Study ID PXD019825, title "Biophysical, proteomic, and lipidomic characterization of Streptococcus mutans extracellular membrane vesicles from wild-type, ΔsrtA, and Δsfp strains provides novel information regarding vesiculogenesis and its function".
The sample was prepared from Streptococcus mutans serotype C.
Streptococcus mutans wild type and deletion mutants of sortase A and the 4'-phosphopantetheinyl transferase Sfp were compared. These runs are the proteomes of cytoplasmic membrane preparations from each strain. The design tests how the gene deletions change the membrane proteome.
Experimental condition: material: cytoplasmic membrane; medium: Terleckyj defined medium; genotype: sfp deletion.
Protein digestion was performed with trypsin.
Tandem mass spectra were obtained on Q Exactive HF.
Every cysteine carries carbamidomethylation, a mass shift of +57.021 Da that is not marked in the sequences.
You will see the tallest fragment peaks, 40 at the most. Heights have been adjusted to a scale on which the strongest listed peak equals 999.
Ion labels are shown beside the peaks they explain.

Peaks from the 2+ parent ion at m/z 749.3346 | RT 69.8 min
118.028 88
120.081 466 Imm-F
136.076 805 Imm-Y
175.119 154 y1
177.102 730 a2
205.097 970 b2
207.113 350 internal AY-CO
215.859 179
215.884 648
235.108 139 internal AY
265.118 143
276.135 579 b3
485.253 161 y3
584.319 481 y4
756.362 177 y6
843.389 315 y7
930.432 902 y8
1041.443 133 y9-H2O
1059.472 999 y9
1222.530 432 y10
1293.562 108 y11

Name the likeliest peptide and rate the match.
* GFAYESSGDVYFR (very strong, 99%)

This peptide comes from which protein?
Cysteine--tRNA ligase (cysS, Q8DWA9), residues 132 to 144.